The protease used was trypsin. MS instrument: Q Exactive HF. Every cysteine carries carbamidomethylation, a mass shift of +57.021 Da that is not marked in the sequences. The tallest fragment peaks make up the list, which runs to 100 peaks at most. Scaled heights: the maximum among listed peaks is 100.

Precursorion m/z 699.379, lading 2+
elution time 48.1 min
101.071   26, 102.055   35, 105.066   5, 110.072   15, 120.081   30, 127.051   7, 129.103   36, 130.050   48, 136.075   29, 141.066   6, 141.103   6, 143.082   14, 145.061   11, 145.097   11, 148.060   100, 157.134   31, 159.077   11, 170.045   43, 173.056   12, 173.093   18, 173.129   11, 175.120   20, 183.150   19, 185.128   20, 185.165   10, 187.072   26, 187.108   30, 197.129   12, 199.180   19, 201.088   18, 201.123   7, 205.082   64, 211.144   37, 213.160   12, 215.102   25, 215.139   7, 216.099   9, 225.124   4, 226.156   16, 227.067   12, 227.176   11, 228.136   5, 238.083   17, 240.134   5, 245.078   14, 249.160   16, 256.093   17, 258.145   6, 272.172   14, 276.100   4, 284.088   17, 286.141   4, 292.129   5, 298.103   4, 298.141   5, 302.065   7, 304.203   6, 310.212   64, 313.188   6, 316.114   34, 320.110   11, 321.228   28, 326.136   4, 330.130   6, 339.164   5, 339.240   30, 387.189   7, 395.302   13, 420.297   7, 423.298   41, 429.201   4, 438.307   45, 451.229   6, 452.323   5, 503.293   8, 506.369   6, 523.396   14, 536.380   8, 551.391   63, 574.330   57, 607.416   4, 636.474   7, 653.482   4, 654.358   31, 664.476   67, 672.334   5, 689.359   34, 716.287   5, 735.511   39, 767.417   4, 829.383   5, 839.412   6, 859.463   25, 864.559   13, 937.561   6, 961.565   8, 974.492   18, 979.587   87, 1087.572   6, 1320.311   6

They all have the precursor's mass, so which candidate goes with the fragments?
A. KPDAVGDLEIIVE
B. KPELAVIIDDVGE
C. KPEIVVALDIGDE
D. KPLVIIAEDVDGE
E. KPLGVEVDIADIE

Answer D: KPLVIIAEDVDGE. Matched b and y ions per candidate: 2 for A, 5 for B, 3 for C, 11 for D and 3 for E.

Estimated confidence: very high
Peak identities: y1+ +E 148.060, y2+ +G 205.082, y3+ +D 320.110, b2+ +KP 226.156, b3+ +L 339.240, b4+ +V 438.307, b5+ +I 551.391, b6+ +I 664.476, b7+ +A 735.511, b8+ +E 864.559, b9+ +D 979.587, y1-H2O+ 130.050, y2-H2O+ 187.072, b3-H2O+ 321.228, b4-H2O+ 420.297, b9-H2O+ 961.565, a5+ 523.396, int(AED-H2O) 298.103, int(PLV) 310.212, int(AED) 316.114, int(DVD) 330.130, int(PLVI) 423.298, int(IAED) 429.201, int(PLVII) 536.380, int(PLVIIA) 607.416, Imm-E 102.055